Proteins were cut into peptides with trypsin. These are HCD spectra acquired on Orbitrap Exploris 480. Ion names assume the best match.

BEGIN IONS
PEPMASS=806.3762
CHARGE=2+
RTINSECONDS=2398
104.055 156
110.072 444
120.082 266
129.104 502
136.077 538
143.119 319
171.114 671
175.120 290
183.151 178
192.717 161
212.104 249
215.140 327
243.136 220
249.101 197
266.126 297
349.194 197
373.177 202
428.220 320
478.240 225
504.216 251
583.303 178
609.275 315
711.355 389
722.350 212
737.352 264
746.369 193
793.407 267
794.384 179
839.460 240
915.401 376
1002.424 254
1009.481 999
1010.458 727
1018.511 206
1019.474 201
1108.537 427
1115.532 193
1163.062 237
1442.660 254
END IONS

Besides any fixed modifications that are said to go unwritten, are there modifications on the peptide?
No modifications to list.

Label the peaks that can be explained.
y3 (349.194) | y4 (478.240) | y5 (609.275) | y6 (722.350) | y7 (793.407) | y9 (1009.481) | y10 (1108.537) | b2 (171.114) | b4 (373.177) | b5 (504.216) | y1-H2O (129.104) | a2 (143.119) | immonium M (104.055)

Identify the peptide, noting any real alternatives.
1) VASDMVSEALMEMAK (probable, 90%)

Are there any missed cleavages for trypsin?
No missed sites.